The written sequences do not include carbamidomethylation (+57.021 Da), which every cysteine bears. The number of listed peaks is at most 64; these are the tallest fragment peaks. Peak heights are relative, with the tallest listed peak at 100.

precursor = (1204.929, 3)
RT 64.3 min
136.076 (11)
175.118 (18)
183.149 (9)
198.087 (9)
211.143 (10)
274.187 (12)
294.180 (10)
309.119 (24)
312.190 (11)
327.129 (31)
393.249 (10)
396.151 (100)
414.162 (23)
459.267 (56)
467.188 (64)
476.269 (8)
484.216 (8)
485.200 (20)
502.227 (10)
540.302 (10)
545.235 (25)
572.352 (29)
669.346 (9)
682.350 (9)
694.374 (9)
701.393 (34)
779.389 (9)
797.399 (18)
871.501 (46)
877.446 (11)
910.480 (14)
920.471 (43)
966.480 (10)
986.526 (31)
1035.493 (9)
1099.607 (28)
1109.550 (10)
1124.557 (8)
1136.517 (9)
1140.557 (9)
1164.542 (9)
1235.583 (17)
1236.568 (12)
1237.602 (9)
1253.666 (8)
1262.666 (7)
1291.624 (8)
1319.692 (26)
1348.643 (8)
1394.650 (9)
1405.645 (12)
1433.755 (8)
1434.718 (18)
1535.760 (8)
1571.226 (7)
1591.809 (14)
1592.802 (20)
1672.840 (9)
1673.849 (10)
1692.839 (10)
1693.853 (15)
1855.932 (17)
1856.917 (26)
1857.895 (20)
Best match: QSQSAPLTVEEQIMTIYTGTN[Deamidated]GYLDGLEIGQVR
Est. probability: 0.98
PTMs: deamidation on N21 | Molecular formula: C156H250N40O56S | Intensity explained: 50% | Bond coverage: 17 of 32 | Protein's organism: Arabidopsis thaliana | Measured neutral mass: 3611.765 Da | Order taken from the database: Q1-S4, P6-I16, G26-L27, G30-Q31
Peaks accounted for: 175.118 is y1 | 274.187 is y2 | 459.267 is y4 | 572.352 is y5 | 701.393 is y6 | 871.501 is y8 | 986.526 is y9 | 1099.607 is y10 | 1262.666 is y11 | 1319.692 is y12 | 1434.718 is y13 | 1535.760 is y14 | 1592.802 is y15 | 1693.853 is y16 | 1856.917 is y17 | 1591.809 is y29^2 | 502.227 is b5 | 198.087 is b2-18 | 327.129 is b3-17 | 414.162 is b4-17 | 484.216 is b5-18 | 485.200 is b5-17 | 183.149 is int PL-28 | 211.143 is int PL | 294.180 is int PLT-18 | 312.190 is int PLT | 540.302 is int PLTVE | 669.346 is int PLTVEE | 136.076 is imm. Y

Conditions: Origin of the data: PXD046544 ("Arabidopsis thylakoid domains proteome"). Material from Arabidopsis thaliana was analysed. Experimental condition: strain: Col-0; genotype: wild type; material: thylakoid stroma lamellae fraction. Digested with trypsin. Fragmentation by HCD; spectra measured on Q Exactive.